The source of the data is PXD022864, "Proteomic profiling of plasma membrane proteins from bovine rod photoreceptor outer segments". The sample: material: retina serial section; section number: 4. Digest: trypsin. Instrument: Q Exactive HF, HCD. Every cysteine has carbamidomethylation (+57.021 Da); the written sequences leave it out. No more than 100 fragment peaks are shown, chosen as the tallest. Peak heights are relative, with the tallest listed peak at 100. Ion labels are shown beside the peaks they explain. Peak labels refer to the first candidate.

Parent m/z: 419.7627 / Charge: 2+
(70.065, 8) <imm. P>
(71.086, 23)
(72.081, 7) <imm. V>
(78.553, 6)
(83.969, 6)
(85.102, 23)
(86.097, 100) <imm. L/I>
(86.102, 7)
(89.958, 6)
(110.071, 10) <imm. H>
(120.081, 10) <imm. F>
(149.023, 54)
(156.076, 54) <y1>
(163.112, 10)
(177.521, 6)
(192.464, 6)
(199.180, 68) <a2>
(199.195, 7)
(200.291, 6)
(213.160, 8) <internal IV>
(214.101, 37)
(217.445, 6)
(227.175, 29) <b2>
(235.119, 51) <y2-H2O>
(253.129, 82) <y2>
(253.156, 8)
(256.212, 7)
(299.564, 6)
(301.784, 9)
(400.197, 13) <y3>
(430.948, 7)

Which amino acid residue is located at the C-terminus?
Histidine, H.

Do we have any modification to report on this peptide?
No, nothing to report.

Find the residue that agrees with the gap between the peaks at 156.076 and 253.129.
Gap 97.053: proline (P), residue mass 97.053.

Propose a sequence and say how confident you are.
1) LLIVFPH, probability 0.90

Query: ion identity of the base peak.
The peak at m/z 86.097 belongs to imm. L/I, i.e. the immonium ion of leucine or isoleucine.

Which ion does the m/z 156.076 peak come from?
m/z 156.076 represents y1, namely the last residue (H), charge 1+.